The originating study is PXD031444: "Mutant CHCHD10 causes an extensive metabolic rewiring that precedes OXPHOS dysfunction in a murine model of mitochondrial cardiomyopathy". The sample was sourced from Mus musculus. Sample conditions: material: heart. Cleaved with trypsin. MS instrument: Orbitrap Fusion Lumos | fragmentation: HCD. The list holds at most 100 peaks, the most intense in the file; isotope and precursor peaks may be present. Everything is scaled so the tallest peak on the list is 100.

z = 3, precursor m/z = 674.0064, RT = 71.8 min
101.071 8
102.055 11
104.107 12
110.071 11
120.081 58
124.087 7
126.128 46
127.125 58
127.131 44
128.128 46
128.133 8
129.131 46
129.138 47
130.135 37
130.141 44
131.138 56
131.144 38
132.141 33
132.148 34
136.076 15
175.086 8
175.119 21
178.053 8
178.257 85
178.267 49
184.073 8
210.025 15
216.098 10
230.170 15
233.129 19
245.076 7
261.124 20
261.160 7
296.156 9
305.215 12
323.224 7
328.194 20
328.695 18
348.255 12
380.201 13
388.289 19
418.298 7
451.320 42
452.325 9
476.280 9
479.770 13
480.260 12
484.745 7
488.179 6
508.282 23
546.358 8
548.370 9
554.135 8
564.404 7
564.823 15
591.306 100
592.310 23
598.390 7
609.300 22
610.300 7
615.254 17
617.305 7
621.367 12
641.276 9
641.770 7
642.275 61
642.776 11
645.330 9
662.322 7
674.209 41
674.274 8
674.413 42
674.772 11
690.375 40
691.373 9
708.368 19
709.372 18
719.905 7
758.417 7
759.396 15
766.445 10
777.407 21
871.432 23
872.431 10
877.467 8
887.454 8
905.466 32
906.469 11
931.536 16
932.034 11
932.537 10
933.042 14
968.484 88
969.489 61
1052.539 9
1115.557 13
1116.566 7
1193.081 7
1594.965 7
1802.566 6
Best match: (+304.21)-NGDVSQFPYVEFTGR
Confidence: very strong
Mods: a TMTpro tag on the N-terminus | Molecular formula: C85[13C]7H135N21[15N]2O28 | Precursor mass error: -2.4 ppm | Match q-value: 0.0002 | Protein: Transmembrane protein 106B (Tmem106b, Q80X71) | Residues: 43-57 | Measured neutral mass: 2018.997 Da | Order not shown by the fragments: N1-G2, F12-G14
Labelled peaks:
y1	175.119
y4	480.260
y5	609.300
y6	708.368
y7	871.432
y8	968.484
y8²⁺	484.745
y9	1115.557
b2	476.280
b3	591.306
b4	690.375
b5	777.407
b6	905.466
b7	1052.539
b5-H2O	759.396
b6-H2O	887.454
a6	877.467
immonium Q	101.071
immonium E	102.055
immonium F	120.081
immonium Y	136.076
tag ion	305.215
reporter ion	126.128
reporter ion	127.125
reporter ion	127.131
reporter ion	128.128
reporter ion	128.133
reporter ion	129.131
reporter ion	129.138
reporter ion	130.135
reporter ion	130.141
reporter ion	131.138
reporter ion	131.144
reporter ion	132.141
reporter ion	132.148
b3 isotope	592.310
y5 isotope	610.300
b4 isotope	691.373
y7 isotope	872.431
b6 isotope	906.469
y8 isotope	969.489
y9 isotope	1116.566